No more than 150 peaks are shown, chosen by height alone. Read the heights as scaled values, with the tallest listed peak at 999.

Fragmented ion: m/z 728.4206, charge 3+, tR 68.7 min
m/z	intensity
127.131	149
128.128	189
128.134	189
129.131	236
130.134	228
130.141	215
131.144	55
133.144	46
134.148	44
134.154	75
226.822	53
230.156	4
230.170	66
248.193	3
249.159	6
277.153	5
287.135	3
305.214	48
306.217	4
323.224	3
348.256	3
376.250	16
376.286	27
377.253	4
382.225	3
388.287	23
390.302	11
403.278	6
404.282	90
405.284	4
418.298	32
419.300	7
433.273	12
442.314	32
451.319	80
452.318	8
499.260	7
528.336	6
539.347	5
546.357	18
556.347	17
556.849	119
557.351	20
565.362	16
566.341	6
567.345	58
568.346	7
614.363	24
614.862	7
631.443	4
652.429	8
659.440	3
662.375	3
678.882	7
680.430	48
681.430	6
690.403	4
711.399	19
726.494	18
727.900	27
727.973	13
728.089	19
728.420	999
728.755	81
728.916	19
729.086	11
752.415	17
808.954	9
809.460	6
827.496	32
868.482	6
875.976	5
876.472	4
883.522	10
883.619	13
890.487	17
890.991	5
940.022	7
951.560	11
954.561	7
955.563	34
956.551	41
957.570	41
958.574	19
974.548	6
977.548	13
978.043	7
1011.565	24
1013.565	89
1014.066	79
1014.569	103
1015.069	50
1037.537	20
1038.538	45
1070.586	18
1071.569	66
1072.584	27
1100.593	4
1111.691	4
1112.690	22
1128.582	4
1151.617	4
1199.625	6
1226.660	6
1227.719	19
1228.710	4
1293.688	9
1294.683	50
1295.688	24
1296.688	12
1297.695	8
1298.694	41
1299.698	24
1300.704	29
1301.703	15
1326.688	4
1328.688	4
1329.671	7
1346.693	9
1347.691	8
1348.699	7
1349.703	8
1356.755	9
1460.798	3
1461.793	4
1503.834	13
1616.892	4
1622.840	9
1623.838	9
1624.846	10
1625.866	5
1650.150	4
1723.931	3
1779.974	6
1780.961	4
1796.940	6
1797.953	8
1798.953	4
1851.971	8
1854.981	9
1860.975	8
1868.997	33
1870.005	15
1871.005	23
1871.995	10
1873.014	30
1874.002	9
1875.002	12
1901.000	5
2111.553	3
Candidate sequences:
- [+304.2071]-VYIFEN[+0.9840]GGDK[+304.2071]K[+304.2071] (confident, 99%)
Elemental formula: C82[13C]21H162N16[15N]6O28
Explained intensity: 68%
Bond coverage: 9 of 10
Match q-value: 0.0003
Neutral mass: 2182.240 Da
What each peak is: p+++ (728.420); tag reporter (129.131); tag reporter (130.134); tag reporter (130.141); tag reporter (128.128); tag reporter (128.134); tag reporter (127.131); y5++ (556.849); b1 (404.282); p+++ M+1 (728.755); y1 (451.319); tag reporter (134.154); b6 (1071.569); b2 (567.345); tag reporter (131.144); b3 (680.430); intact tag (305.214); tag reporter (133.144); tag reporter (134.148); b5 (956.551); y2++ (442.314); b4 (827.496); a1 (376.286); y6++ (614.363); y5 (1112.690); y5++ M+1 (557.351); y6 (1227.719); y8++ (752.415); y10++ (890.487); y8 (1503.834); y2 (883.619); p+++ M+2 (729.086); y7 (1356.755); y9++ (808.954); a3 (652.429); y1 M+1 (452.318); b2 M+1 (568.346); y7++ (678.882); y6++ M+1 (614.862); y4++ (528.336); y9++ M+1 (809.460); internal YI-CO (249.159); b3 M+1 (681.430); y10 (1779.974); y10++ M+1 (890.991); a2 (539.347); internal YI (277.153); intact tag M+1 (306.217); b1 M+1 (405.284); b7 (1128.582); a7 (1100.593); internal GGDK[+304.2071] (662.375)

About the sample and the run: The peptides result from digestion with trypsin. Mass spectrometer: Orbitrap Fusion Lumos.